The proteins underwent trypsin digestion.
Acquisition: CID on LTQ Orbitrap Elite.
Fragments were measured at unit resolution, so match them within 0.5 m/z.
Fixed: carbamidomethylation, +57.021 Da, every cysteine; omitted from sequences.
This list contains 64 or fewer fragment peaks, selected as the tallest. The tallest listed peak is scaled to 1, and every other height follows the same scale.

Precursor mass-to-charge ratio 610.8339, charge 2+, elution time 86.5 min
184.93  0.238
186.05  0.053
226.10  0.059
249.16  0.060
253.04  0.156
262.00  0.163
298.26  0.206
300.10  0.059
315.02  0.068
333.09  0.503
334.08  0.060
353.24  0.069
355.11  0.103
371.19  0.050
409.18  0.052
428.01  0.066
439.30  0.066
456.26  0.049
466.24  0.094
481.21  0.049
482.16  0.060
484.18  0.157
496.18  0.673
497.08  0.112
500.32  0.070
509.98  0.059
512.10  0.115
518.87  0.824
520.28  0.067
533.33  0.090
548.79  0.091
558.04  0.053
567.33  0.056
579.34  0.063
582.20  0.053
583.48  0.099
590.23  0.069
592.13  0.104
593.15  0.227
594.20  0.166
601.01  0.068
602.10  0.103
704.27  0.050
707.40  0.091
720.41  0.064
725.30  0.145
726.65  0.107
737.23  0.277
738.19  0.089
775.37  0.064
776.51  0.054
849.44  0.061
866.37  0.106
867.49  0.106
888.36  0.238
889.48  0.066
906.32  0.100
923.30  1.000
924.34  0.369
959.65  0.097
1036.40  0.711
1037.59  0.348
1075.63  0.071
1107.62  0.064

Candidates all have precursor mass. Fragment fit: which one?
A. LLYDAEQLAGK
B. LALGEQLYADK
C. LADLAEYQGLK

B fits best. Ion matches (b and y): 1 for A, 16 for B and 8 for C.

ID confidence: 99%
Interpreted peaks: 184.93 = b_2 | 262.00 = y_2 | 298.26 = b_3 | 315.02 = y_3-H2O | 333.09 = y_3 | 355.11 = b_4 | 456.26 = a_5 | 466.24 = b_5-H2O | 484.18 = b_5 | 496.18 = y_4 | 497.08 = y_4 13C | 518.87 = y_9(2+) | 592.13 = y_5-NH3 | 725.30 = b_7 | 737.23 = y_6 | 738.19 = y_6 13C | 866.37 = y_7 | 888.36 = b_8 | 889.48 = b_8 13C | 906.32 = y_8-NH3 | 923.30 = y_8 | 924.34 = y_8 13C | 1036.40 = y_9 | 1037.59 = y_9 13C